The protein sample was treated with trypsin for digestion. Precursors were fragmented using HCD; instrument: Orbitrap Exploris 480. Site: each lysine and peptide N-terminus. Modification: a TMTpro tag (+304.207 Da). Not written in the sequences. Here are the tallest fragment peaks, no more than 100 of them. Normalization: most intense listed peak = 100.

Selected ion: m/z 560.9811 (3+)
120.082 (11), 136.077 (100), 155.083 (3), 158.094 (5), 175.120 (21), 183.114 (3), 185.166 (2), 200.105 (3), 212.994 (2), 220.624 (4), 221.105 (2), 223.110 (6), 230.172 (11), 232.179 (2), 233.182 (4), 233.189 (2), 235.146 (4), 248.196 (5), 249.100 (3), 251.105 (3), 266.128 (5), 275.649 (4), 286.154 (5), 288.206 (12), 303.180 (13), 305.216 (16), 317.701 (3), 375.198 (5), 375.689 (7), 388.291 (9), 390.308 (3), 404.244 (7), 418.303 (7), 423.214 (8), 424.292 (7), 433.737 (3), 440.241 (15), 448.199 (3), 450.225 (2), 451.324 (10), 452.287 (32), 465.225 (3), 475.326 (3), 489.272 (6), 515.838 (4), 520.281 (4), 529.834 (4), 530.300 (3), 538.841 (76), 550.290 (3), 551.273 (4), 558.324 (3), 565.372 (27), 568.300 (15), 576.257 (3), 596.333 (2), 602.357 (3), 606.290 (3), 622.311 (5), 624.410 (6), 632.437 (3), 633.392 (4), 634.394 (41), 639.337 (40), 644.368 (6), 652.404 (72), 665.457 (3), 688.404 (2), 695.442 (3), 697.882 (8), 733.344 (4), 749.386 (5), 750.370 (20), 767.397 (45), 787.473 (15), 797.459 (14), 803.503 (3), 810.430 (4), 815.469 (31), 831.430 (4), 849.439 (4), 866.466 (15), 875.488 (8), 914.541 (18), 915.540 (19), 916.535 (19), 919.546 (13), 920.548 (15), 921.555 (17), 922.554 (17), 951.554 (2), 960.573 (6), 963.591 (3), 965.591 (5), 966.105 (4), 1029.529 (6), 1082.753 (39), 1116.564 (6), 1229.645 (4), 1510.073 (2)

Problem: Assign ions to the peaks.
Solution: y1 +R at 175.120; y2 +Q at 303.180; y3 +H at 440.241; y3²⁺ at 220.624; y4 +Q at 568.300; y5 +A at 639.337; y6 +Q at 767.397; y7 +V at 866.466; y7²⁺ at 433.737; y8 +Y at 1029.529; y9 +S at 1116.564; y10 +L at 1229.645; b1 +F at 452.287; b2 +L at 565.372; b3 +S at 652.404; b4 +Y at 815.469; b5 +V at 914.541; y1-NH3 at 158.094; y2-NH3 at 286.154; y3-NH3 at 423.214; y4-H2O at 550.290; y4-NH3 at 551.273; y5-NH3 at 622.311; y6-NH3 at 750.370; y6-NH3²⁺ at 375.689; y7-NH3 at 849.439; b3-H2O at 634.394; b4-H2O at 797.459; a1 at 424.292; a3 at 624.410; a4 at 787.473; QA internal at 200.105; SY-CO internal at 223.110; SY internal at 251.105; QH internal at 266.128; QAQH internal at 465.225; Imm-F at 120.082; Imm-Y at 136.077; whole tag at 305.216; b5+i at 915.540; b5+2i at 916.535

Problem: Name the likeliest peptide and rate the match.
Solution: FLSYVQAQHQR
Est. probability: 0.99
Other candidates: none

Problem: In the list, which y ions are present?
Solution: y1, y2, y3, y4, y5, y6, y7, y8, y9 and y10.

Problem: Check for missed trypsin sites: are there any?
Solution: Zero.

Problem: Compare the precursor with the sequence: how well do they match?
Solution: Referenced to the computed m/z of 560.9762, the error is +8.7 ppm.

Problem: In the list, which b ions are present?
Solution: b1, b2, b3, b4 and b5.